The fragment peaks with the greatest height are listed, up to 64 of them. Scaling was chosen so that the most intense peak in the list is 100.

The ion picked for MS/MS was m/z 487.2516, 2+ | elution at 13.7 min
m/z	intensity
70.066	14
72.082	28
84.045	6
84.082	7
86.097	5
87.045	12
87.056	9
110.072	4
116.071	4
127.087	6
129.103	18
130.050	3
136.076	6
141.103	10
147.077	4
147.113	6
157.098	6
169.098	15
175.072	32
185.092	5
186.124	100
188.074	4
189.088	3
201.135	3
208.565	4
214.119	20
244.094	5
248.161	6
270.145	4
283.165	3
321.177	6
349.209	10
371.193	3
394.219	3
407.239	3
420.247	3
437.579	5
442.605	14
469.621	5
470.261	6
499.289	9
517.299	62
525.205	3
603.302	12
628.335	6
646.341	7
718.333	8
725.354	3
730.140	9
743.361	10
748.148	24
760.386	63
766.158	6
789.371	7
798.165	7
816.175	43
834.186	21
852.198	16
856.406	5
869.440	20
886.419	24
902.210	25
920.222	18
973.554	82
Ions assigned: {"147.113": "y1", "248.161": "y2", "349.209": "y3", "420.247": "y4", "517.299": "y5", "646.341": "y6", "760.386": "y7", "214.119": "b2", "129.103": "y1-H2O", "499.289": "y5-H2O", "628.335": "y6-H2O", "743.361": "y7-NH3", "87.056": "a1", "186.124": "a2", "270.145": "internal PAT", "371.193": "internal PATT", "70.066": "imm P", "72.082": "imm V", "84.045": "imm E-H2O", "84.082": "imm K-NH3"}
Ranking:
1. NVNEPATTK, probability 99%
Mods: none; Precursor error: +1.0 ppm; Matched intensity: 43%; Bond coverage: 7 of 8; Taxon: Homo sapiens; Observed mass: 972.489 Da; Residues whose order the peaks leave open: N1-V2

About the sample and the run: The biological source of the sample is Homo sapiens. Conditions of this sample: material: ovarian tumor tissue; clinical group: high-grade serous ovarian carcinoma; extract: MHC class I immunoprecipitated peptides (W6/32). These are peptides measured without any protease digest. Instrument used: Q Exactive HF.